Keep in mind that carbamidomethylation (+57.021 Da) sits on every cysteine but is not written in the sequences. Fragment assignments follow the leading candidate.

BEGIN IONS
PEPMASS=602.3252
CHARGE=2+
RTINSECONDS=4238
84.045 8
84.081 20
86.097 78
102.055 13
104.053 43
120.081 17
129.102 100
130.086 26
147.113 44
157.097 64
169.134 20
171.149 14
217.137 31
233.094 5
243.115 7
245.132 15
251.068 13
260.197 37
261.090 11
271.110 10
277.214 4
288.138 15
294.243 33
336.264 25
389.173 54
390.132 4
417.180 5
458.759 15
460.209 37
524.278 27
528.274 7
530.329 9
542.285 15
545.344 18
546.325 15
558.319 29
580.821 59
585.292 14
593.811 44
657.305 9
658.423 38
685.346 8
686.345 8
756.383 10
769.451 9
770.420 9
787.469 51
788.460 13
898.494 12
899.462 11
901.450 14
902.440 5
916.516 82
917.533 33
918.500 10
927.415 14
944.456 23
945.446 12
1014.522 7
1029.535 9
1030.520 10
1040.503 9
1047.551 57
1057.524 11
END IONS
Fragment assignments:
- y1 +K, 147.113
- y2 +L, 260.197
- y4 +RE, 545.344
- y5 +I, 658.423
- y6 +E, 787.469
- y7 +E, 916.516
- y7²⁺, 458.759
- y8 +M, 1047.551
- y8²⁺, 524.278
- b1 +[+43.0058]-L, 157.097
- b2 +M, 288.138
- b3 +E, 417.180
- b7, 944.456
- y1-NH3, 130.086
- y6-H2O, 769.451
- y7-H2O, 898.494
- y8-H2O, 1029.535
- y8-NH3, 1030.520
- b8-NH3, 1040.503
- a1, 129.102
- prec-NH3²⁺, 593.811
- internal ME-CO, 233.094
- internal ME, 261.090
- internal MEE, 390.132
- immonium E-H2O, 84.045
- immonium K-NH3, 84.081
- immonium L/I, 86.097
- immonium E, 102.055
- immonium M, 104.053
Plausible peptides:
#1 [+43.0058]-LMEEIRELK, 99%
Modifications: carbamylation on the N-terminus | Elemental formula: C51H90N14O17S | Error: +2.4 ppm | Explained intensity: 59% | Organism: Homo sapiens | Precursor neutral mass: 1202.636 Da

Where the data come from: The sample analysed here came from Homo sapiens. Conditions of this sample: strain: U2OS; treatment: hydroxyurea; time: 2 h; extract: His10-SUMO-2 conjugate purification (denaturing). Cleavage enzyme: trypsin. Tandem mass spectra were obtained by HCD.